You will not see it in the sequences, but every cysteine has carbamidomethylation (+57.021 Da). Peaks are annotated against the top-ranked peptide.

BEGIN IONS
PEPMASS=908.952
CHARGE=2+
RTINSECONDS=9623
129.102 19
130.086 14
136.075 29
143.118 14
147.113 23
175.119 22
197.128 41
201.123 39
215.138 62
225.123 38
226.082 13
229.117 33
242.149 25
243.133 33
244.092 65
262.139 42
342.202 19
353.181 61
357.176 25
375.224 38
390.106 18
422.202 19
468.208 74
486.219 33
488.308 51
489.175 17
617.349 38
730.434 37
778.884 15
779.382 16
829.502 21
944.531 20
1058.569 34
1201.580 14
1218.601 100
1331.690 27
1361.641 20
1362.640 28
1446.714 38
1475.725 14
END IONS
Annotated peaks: y1+ +K (147.113) | y2+ +D (262.139) | y3+ +L (375.224) | y4+ +L (488.308) | y5+ +E (617.349) | y6+ +L (730.434) | y7+ +V (829.502) | y8+ +D (944.531) | y9+ +N (1058.569) | y10+ +C (1218.601) | y11+ +I (1331.690) | y12+ +D (1446.714) | b2+ +EL (243.133) | b4+ +QD (486.219) | y1-H2O+ (129.102) | y1-NH3+ (130.086) | y10-NH3+ (1201.580) | y13-H2O++ (778.884) | y13-NH3++ (779.382) | b2-H2O+ (225.123) | b3-H2O+ (353.181) | b4-H2O+ (468.208) | a2+ (215.138) | int(DI-CO) (201.123) | int(DI) (229.117) | int(LQ) (242.149) | int(QD) (244.092) | int(VLE) (342.202) | int(LQD) (357.176) | int(CND) (390.106) | int(CNDV) (489.175)
Peptide call: ELQDICNDVLELLDK - confident
Modified residues: only the fixed ones
Cleavages seen: 13 of 14
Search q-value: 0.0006
From protein: 14-3-3 protein beta/alpha (Ywhab, Q9CQV8)
Residues: 91-105
Organism: Mus musculus
Peptide ends: one end was not made by the enzyme
Residues whose order the peaks leave open: E1-L2

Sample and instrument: Sampled organism(s): Mus musculus. Digestion protease: trypsin. Spectra were acquired by HCD fragmentation; the instrument was Q Exactive Plus.